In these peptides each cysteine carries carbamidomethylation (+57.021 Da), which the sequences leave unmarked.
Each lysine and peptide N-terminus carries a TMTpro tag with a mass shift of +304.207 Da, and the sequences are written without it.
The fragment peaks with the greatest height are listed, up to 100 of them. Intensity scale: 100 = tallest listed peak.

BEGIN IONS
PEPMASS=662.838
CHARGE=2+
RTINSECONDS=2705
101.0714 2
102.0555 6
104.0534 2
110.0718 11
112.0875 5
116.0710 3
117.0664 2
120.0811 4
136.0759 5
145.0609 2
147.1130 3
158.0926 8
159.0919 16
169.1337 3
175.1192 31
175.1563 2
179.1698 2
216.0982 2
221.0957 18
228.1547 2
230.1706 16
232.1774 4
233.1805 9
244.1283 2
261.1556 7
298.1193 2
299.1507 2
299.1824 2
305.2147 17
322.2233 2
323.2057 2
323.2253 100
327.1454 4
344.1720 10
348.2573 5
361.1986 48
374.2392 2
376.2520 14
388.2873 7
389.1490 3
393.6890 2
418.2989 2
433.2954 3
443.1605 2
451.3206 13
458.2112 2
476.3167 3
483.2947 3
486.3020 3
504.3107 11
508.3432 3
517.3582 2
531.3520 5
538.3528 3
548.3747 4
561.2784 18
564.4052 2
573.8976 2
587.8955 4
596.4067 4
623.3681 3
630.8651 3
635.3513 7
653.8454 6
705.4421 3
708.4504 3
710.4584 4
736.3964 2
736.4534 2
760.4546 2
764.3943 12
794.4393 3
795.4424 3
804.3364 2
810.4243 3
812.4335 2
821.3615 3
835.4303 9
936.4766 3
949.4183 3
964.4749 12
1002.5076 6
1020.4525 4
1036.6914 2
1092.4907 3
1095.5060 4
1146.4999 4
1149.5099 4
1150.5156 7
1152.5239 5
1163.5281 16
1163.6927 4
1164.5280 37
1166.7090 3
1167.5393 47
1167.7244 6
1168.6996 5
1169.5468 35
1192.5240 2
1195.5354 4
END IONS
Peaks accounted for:
y1+ +R	175.1192
y2+ +W	361.1986
y4+ +AE	561.2784
y6+ +ME	821.3615
y7+ +Q	949.4183
b1+ +A	376.2520
b2+ +Q	504.3107
b3+ +M	635.3513
b4+ +E	764.3943
b5+ +A	835.4303
b6+ +E	964.4749
y1-NH3+	158.0926
y2-NH3+	344.1720
y6-NH3+	804.3364
b2-H2O+	486.3020
a1+	348.2573
a2+	476.3167
a4+	736.3964
a6+	936.4766
int. QME	389.1490
imm Q	101.0714
imm E	102.0555
imm M	104.0534
imm R-NH3	112.0875
imm W	159.0919
cleaved tag	305.2147
Peptide: AQMEAEWR (prob. 0.99)
Molecular formula: C51[13C]7H90N14[15N]2O17S
Theoretical neutral mass: 1323.6566 Da
Share of listed intensity explained: 33%
Bond coverage: 7 of 7
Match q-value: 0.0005
Taxon: Homo sapiens
Precursor neutral mass: 1323.661 Da

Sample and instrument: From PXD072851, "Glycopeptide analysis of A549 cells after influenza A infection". Peptides were produced with trypsin as the protease. Fragmentation type: HCD.